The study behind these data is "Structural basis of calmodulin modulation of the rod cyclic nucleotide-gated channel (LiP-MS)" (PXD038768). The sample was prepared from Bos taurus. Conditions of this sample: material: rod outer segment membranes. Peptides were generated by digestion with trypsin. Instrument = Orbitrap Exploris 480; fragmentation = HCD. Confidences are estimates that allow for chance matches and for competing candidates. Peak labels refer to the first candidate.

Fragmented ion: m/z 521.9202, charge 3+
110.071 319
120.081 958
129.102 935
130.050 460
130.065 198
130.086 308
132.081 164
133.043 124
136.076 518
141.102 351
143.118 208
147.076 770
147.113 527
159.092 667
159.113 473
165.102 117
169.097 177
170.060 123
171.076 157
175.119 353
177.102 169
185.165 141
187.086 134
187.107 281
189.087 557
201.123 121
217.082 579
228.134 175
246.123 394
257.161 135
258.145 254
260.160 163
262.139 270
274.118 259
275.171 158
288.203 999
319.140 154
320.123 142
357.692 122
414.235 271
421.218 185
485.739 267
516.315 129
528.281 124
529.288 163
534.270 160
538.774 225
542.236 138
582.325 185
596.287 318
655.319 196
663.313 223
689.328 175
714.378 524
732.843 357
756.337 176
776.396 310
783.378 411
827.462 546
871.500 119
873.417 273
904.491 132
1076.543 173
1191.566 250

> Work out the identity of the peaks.
ion	m/z
y1 +K	147.113
y2 +Q	275.171
y4 +C[+57.0215]V	534.270
y5 +E	663.313
y6 +L	776.396
y7 +K	904.491
y9 +GD	1076.543
y9++	538.774
y10 +D	1191.566
y10++	596.287
y11++ +W	689.328
y12++ +S	732.843
b2 +VS	187.107
y1-H2O	129.102
y1-NH3	130.086
y2-H2O	257.161
y2-NH3	258.145
b2-H2O	169.097
a2	159.113
internal GDKL	414.235
C(cam) immonium	133.043
W immonium	159.092

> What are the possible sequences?
* VSWDGDKLEC[+57.0215]VQK: 0.99

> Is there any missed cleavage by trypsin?
1 altogether: after K7.

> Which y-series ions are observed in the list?
y1, y2, y4, y5, y6, y7, y9, y10, y11 and y12.